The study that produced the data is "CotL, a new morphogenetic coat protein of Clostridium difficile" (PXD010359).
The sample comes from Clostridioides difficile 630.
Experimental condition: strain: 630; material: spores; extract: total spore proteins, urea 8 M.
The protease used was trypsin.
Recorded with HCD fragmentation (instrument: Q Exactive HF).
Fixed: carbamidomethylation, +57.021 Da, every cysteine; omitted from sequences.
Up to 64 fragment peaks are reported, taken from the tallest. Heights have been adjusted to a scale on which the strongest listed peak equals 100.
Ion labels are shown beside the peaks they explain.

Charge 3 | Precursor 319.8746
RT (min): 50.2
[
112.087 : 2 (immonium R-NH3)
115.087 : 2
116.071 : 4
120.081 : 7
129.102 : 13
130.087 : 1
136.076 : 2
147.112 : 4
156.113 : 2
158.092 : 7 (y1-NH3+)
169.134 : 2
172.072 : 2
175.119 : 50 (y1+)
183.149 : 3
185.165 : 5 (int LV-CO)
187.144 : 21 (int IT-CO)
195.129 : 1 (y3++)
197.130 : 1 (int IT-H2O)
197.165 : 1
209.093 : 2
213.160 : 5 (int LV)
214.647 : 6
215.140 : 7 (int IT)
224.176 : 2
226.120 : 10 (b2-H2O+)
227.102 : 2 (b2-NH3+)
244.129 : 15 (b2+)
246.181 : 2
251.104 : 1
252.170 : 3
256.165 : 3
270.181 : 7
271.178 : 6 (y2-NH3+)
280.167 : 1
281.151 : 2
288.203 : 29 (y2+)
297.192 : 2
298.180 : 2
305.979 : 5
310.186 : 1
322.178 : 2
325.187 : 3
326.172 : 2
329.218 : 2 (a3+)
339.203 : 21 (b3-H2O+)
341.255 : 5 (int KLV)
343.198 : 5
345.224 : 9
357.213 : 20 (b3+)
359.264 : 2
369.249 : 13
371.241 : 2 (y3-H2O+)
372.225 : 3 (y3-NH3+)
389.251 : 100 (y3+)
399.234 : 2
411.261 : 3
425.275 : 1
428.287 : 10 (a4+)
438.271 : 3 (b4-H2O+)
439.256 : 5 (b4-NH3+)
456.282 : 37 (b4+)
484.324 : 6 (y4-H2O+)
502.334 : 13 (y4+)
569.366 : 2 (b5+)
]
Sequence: DKLVITLR (prob. 99%)
PTMs: none; Calculated mass: 956.6019 Da; Share of listed intensity explained: 76%; Bonds covered: 6 of 7; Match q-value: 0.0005; Source protein: Cell wall binding protein cwp2 (cwp2, Q183M5); Protein positions: 163-170; Neutral mass: 956.602 Da